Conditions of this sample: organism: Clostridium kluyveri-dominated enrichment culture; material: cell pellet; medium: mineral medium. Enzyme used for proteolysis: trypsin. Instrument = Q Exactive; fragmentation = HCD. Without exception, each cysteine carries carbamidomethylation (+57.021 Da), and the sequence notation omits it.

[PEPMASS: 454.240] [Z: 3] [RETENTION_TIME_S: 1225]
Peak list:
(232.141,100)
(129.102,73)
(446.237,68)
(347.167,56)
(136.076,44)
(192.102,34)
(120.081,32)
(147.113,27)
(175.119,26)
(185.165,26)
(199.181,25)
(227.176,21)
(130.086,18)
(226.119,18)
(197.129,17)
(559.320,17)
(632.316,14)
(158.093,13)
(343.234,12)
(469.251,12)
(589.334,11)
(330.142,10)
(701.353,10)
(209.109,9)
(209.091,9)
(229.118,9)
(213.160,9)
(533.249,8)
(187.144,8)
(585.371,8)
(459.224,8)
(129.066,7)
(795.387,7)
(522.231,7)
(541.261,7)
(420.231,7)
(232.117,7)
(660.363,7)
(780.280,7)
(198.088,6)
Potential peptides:
  IDKENTTIVN[Deamidated]GR (99%)
PTMs: deamidation on N10 | Monoisotopic mass: 1359.6994 Da | Observed mass: 1359.698 Da
Assigned peaks:
- 158.093: y1-NH3
- 175.119: y1
- 229.118: b2
- 232.141: y2
- 330.142: y3-NH3
- 347.167: y3
- 446.237: y4
- 559.320: y5
- 660.363: y6
- 701.353: b6